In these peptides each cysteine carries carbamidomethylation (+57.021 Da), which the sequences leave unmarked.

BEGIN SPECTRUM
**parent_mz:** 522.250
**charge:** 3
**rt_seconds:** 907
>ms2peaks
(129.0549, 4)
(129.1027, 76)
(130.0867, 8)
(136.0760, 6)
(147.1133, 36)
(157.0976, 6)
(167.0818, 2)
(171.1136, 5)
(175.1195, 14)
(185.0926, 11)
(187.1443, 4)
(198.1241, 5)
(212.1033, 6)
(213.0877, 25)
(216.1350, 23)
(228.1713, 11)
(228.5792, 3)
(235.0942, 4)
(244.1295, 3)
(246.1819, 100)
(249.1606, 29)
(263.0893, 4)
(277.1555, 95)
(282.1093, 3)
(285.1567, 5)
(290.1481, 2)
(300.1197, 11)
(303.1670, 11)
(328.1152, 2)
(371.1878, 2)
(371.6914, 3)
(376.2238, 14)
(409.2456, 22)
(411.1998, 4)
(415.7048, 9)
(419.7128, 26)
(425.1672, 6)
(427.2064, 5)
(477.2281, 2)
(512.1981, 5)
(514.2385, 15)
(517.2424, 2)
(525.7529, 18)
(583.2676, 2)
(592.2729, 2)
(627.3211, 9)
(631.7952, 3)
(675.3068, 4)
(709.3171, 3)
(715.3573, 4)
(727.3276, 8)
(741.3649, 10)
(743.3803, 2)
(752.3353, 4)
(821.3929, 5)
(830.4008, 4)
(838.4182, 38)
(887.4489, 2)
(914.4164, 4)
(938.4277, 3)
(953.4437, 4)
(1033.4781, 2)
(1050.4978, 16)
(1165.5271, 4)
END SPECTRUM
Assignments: 175.1195 = y1+ +R, 290.1481 = y2+ +D, 427.2064 = y3+ +H, 514.2385 = y4+ +S, 627.3211 = y5+ +L, 741.3649 = y6+ +N, 371.1878 = y6++, 838.4182 = y7+ +P, 419.7128 = y7++, 953.4437 = y8+ +D, 477.2281 = y8++, 1050.4978 = y9+ +P, 525.7529 = y9++, 1165.5271 = y10+ +D, 583.2676 = y10++, 631.7952 = y11++ +P, 675.3068 = y12++ +S, 216.1350 = b2+ +SK, 303.1670 = b3+ +S, 727.3276 = b7+, 938.4277 = b9+ +PN, 821.3929 = y7-NH3+, 411.1998 = y7-NH3++, 198.1241 = b2-H2O+, 285.1567 = b3-H2O+, 709.3171 = b7-H2O+, 282.1093 = SPD-H2O internal, 300.1197 = SPD internal, 328.1152 = DPD internal, 425.1672 = PDPD internal
Suggested sequence: SKSPDPDPNLSHDR
How sure: 99%
Modified residues: none; Calculated monoisotopic mass: 1563.7277 Da; Explained intensity: 34%; Cleavages seen: 12 of 13; Protein match: Synaptopodin-2 (SYNPO2, Q9UMS6); Position in protein: 224-237; Species: Homo sapiens; Precursor neutral mass: 1563.728 Da

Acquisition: The specimen is from Homo sapiens. Peptides were generated by digestion with trypsin. Note that the data were acquired on Orbitrap Exploris 480 with HCD fragmentation.